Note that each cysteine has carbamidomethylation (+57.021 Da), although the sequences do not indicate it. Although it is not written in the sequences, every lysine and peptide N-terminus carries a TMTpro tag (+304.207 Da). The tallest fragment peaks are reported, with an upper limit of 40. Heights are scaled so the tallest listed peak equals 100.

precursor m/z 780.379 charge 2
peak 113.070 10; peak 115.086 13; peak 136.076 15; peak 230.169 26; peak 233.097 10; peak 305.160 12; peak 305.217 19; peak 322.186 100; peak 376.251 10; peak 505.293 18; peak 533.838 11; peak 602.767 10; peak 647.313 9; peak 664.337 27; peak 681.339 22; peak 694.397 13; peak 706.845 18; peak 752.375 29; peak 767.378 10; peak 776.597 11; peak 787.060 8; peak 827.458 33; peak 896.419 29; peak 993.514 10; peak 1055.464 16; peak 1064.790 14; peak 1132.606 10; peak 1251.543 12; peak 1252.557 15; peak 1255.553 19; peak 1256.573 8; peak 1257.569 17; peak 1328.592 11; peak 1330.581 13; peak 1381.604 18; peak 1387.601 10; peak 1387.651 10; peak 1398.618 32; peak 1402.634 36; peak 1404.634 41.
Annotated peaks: 322.19 y2 +RF, 664.34 y5 +LND, 1055.46 y8 +MME, 376.25 b1 +A, 505.29 b2 +E, 767.38 b4 +MM, 896.42 b5 +E, 305.16 y2-NH3, 647.31 y5-NH3
Candidate: AEMMELNDRF (prob. 99%)
PTMs: only the fixed ones
Calculated mass: 1558.7444 Da
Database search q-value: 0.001
Protein match: Glial fibrillary acidic protein (GFAP, P14136)
Location: 71-80
Taxon: Homo sapiens
Observed mass: 1558.743 Da
Termini: one end was not made by the enzyme
Order not fixed by the main ion series: L6-D8, R9-F10

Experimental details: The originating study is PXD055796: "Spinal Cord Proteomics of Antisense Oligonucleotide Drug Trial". Sample from Homo sapiens. Sample details: run type: fraction series; material: spinal cord tissue; extract: high-pH reversed-phase peptide fraction; fraction: 54. Cleavage enzyme: trypsin. The instrument was Orbitrap Astral, and the fragmentation method was HCD.